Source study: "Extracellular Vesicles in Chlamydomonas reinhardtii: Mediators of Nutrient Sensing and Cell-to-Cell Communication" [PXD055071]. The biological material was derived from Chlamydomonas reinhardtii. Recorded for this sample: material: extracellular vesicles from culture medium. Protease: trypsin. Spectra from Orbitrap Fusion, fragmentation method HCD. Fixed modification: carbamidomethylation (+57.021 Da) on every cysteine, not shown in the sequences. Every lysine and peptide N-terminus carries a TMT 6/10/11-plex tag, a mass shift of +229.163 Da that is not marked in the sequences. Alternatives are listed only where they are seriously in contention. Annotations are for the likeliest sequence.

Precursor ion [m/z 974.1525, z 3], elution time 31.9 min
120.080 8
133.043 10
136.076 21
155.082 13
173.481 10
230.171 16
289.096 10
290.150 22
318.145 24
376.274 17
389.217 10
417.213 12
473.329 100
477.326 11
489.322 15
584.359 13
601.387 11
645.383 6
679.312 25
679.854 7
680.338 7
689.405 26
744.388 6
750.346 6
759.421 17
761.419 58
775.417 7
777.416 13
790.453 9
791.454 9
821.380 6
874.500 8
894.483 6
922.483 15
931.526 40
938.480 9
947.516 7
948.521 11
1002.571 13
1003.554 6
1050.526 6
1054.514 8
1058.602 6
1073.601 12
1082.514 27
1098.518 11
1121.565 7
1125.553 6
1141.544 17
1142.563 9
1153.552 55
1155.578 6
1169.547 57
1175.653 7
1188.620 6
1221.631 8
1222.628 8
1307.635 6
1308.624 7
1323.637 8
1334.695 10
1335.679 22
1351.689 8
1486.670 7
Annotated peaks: nothing assigned
Shortlist: not identified
Observed mass: 2919.436 Da